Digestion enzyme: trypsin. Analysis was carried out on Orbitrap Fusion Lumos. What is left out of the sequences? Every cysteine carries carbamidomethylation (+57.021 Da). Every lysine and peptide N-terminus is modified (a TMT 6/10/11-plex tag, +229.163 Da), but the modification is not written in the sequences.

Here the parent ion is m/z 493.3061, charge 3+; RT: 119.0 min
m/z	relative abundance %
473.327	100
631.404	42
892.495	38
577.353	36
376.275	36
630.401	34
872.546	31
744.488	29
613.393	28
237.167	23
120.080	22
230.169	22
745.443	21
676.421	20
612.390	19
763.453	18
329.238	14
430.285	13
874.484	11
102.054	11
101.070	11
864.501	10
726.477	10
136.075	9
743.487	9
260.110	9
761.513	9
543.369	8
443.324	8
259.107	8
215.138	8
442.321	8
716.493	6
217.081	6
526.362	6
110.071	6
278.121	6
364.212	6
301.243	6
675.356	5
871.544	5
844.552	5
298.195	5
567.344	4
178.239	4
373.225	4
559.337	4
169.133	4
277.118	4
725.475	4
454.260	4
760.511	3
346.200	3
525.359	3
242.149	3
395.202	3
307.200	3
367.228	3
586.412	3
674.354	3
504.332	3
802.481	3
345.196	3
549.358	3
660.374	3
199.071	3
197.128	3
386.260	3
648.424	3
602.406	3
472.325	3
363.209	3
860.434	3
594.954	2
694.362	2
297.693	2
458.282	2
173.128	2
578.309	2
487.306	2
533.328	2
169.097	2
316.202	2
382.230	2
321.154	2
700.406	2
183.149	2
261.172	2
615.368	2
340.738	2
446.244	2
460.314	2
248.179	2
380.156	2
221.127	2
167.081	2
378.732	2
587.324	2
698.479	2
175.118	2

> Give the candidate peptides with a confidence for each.
- VTFVSELPK (0.99)

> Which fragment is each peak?
* 102.05 = imm. E
* 120.08 = imm. F
* 199.07 = int(SE-H2O)
* 217.08 = int(SE)
* 230.17 = intact tag
* 237.17 = y2^2
* 301.24 = a1
* 329.24 = b1
* 376.28 = y1
* 430.29 = b2
* 473.33 = y2
* 487.31 = prec-H2O^3
* 549.36 = a3
* 559.34 = b3-H2O
* 577.35 = b3
* 586.41 = y3
* 648.42 = a4
* 676.42 = b4
* 745.44 = b5-H2O
* 763.45 = b5
* 802.48 = y5
* 864.50 = a6
* 874.48 = b6-H2O
* 892.50 = b6

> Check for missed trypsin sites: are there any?
No site was missed.

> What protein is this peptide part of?
medium-chain acyl-CoA ligase (ACSM3, A0ABI7Z5K8), residues 564 to 572.